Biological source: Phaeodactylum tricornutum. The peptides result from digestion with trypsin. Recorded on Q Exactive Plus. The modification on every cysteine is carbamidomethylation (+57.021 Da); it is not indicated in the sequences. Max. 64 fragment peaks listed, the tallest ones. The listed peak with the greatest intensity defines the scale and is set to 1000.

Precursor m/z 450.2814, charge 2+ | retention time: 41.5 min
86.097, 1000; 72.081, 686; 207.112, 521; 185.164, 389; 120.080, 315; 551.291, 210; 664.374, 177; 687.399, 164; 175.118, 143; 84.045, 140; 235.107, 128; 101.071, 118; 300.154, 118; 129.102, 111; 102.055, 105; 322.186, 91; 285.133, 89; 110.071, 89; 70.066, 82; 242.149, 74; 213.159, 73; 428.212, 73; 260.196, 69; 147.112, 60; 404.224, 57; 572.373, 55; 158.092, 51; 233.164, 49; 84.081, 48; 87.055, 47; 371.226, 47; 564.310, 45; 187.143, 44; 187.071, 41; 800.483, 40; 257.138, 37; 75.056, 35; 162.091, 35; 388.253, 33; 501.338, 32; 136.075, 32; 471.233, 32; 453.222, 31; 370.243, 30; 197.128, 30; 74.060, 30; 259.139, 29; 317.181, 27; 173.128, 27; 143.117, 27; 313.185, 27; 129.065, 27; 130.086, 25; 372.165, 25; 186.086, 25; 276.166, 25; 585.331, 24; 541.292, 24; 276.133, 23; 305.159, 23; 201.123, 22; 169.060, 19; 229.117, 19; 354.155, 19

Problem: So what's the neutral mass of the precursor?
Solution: 898.548 Da, obtained as 2 × (m/z − 1.00728).

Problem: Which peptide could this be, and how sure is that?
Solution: VLDALQIK (99%)

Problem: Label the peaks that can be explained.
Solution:
mz,ion
72.081,immonium V
84.045,immonium Q-NH3
84.081,immonium K-NH3
86.097,immonium L/I
101.071,immonium Q
129.102,y1-H2O
130.086,y1-NH3
147.112,y1
185.164,a2
187.071,internal DA
201.123,internal LD-CO
213.159,b2
229.117,internal LD
242.149,internal LQ
260.196,y2
300.154,internal LDA
313.185,internal ALQ
370.243,y3-H2O
371.226,y3-NH3
388.253,y3
428.212,internal DALQ
501.338,y4
572.373,y5
687.399,y6
800.483,y7

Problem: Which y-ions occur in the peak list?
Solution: y1, y2, y3, y4, y5, y6 and y7.